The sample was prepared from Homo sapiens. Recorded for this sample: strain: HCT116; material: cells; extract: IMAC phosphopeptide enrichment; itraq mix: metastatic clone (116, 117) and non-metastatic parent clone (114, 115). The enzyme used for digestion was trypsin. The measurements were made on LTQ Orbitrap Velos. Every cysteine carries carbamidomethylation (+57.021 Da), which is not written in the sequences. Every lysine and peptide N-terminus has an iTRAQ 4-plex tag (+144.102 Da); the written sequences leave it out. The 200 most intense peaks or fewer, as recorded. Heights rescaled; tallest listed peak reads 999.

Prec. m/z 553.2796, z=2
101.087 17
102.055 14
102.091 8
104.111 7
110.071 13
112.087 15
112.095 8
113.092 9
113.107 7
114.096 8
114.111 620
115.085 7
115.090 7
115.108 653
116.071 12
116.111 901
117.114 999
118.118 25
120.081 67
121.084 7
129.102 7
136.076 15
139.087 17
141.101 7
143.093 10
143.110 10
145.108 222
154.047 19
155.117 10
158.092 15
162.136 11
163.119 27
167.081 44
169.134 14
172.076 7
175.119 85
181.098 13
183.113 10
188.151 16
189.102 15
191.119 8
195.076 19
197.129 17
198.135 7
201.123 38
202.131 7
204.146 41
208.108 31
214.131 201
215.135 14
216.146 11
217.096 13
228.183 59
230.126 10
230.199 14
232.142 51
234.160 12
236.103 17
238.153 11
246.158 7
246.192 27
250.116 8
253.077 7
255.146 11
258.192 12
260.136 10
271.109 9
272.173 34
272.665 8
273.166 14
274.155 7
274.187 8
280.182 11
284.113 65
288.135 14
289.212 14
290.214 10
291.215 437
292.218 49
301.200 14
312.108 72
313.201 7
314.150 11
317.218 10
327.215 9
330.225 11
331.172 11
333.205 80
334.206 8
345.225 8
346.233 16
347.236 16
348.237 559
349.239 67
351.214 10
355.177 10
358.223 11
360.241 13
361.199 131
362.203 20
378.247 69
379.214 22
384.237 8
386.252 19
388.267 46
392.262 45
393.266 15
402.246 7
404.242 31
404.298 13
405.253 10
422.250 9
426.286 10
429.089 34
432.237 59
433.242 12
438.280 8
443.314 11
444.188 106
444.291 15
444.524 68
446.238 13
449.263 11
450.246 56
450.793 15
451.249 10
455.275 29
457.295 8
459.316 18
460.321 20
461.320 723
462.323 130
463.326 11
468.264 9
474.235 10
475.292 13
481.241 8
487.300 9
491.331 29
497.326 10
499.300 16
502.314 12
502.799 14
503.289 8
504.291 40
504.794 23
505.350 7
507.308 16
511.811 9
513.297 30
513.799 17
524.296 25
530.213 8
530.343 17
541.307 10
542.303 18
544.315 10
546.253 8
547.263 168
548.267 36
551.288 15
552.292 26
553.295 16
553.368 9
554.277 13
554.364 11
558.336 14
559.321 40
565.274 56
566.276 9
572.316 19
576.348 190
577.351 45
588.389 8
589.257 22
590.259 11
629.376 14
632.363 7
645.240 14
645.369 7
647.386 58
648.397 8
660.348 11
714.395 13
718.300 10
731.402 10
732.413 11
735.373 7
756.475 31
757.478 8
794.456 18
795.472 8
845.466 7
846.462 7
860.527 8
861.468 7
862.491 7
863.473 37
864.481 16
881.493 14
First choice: S(ph)FADIGK
Estimated confidence: 99%
Modifications: phosphorylation on S1
Elemental formula: C41[13C]6H77N10[15N]2O16P
Monoisotopic mass: 1104.5460 Da
Explained intensity: 69%
Bond coverage: 6 of 6
Measured neutral mass: 1104.545 Da
Peak assignments:
reporter: 117.11
reporter: 116.11
y(3): 461.32
reporter: 115.11
reporter: 114.11
y(2): 348.24
y(1): 291.22
intact tag: 145.11
y(4): 576.35
b(4)-H3PO4: 547.26
b(2)-H3PO4: 361.20
y(3) isotope: 462.32
b(1): 312.11
y(2) isotope: 349.24
Imm-F: 120.08
a(1): 284.11
b(3)-H3PO4: 432.24
y(5): 647.39
y(1) isotope: 292.22
y(4) isotope: 577.35
parent-H3PO4++: 504.29
y(4)-NH3: 559.32
b(4)-H3PO4 isotope: 548.27
reporter isotope: 118.12
parent-H3PO4++ isotope: 504.79
b(2)-H3PO4 isotope: 362.20
y(6): 794.46
y(3)-NH3: 444.29
y(4)-H2O: 558.34
b(4): 645.24
y(5)-H2O: 629.38
b(3)-H3PO4 isotope: 433.24
b(5)-H3PO4: 660.35
y(3) 2nd isotope: 463.33
y(2)-H2O: 330.23
y(1)-NH3: 274.19
b(3): 530.21
Imm-F isotope: 121.08